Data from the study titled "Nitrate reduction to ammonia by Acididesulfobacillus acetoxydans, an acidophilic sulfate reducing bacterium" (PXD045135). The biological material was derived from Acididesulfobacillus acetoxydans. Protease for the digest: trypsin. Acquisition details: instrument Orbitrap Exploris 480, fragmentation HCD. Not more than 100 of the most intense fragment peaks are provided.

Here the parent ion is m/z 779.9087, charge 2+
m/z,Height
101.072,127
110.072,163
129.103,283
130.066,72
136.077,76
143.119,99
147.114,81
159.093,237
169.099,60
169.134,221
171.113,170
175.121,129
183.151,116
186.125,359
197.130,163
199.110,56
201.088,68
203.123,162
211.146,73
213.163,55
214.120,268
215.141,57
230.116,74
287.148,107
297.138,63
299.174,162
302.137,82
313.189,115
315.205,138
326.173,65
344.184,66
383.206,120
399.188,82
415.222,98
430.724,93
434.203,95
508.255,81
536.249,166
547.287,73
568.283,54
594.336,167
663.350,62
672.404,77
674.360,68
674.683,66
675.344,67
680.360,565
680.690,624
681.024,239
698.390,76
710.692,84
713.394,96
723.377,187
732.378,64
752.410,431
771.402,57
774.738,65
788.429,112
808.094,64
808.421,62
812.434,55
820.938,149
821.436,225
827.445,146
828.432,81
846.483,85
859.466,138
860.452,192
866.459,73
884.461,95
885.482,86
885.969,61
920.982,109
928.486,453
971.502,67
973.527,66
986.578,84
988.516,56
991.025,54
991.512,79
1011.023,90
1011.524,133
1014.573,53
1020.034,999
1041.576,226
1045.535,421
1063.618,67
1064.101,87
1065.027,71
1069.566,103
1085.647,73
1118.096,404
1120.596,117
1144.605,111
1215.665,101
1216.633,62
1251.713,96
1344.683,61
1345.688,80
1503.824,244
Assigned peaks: y4 = 434.203; y5 = 547.287; y6 = 675.344; y7 = 788.429; y8 = 859.466; y9 = 988.516; y10 = 1045.535; y11 = 1144.605; y13 = 1344.683; y14++ = 723.377; b2 = 215.141; b3 = 344.184; b4 = 415.222; b8 = 771.402; b14++ = 713.394; b2-H2O = 197.130; b3-H2O = 326.173; b9-H2O = 866.459; immonium Q = 101.072; y13 isotope = 1345.688
First choice: ITEAVGEALQLGRSD
Posterior probability: 90%
Modifications: none
Error: +1.9 ppm
Share of listed intensity explained: 16%
Cleavages seen: 12 of 14
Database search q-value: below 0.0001
Order taken from the database: G12-S14
Probably mixed in: LGTQGLQWPVPTAEHPGTKFLHEGKFSR (4+, m/z 780.42): b2 = 171.113; y1 = 175.121; y5 = 594.336; b7 = 698.390; y8 = 973.527; y9 = 1120.596; y13 = 1503.824